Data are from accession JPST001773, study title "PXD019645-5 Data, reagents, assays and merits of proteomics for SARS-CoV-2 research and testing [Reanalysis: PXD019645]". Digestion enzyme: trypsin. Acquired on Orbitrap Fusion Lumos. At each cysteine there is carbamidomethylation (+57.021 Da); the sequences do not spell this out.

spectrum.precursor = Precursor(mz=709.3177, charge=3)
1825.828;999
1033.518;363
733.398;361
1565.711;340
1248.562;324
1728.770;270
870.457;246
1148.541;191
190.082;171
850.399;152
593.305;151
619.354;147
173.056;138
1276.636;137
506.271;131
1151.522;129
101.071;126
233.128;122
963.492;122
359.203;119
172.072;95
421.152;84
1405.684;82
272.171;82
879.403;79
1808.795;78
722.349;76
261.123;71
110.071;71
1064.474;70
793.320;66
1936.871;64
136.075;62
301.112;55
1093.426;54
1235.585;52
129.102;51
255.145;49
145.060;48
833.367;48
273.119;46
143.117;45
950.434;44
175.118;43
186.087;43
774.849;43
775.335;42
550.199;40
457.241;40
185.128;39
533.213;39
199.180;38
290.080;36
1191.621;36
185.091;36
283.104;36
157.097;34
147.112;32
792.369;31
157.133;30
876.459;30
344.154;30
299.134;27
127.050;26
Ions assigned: 101.071 = immonium Q, 110.071 = immonium H, 136.075 = immonium Y, 145.060 = a2, 157.097 = int. SP-CO, 173.056 = b2, 175.118 = y1, 185.091 = int. SP, 186.087 = int. GQ, 233.128 = int. PY-CO, 255.145 = y2-NH3, 261.123 = int. PY, 272.171 = y2, 273.119 = a3, 283.104 = b3-H2O, 290.080 = int. CE, 301.112 = b3, 359.203 = y3, 421.152 = int. PYC, 506.271 = y4, 619.354 = y5, 733.398 = y6, 774.849 = y12-NH3++, 793.320 = int. PYCEKD, 870.457 = y7, 1033.518 = y8, 1093.426 = b9, 1148.541 = y9, 1276.636 = y10, 1405.684 = y11, 1565.711 = y12, 1728.770 = y13, 1808.795 = y14-NH3, 1825.828 = y14, 1936.871 = y15-NH3
ID: DGQPYCEKDYHNLFSPR
ID confidence: 99%
PTMs: only the fixed ones | Formula: C93H132N26O30S | Monoisotopic mass: 2124.9323 Da | Error: -0.5 ppm | Bond coverage: 15 of 16 | Neutral mass: 2124.931 Da | Order taken from the database: D1-G2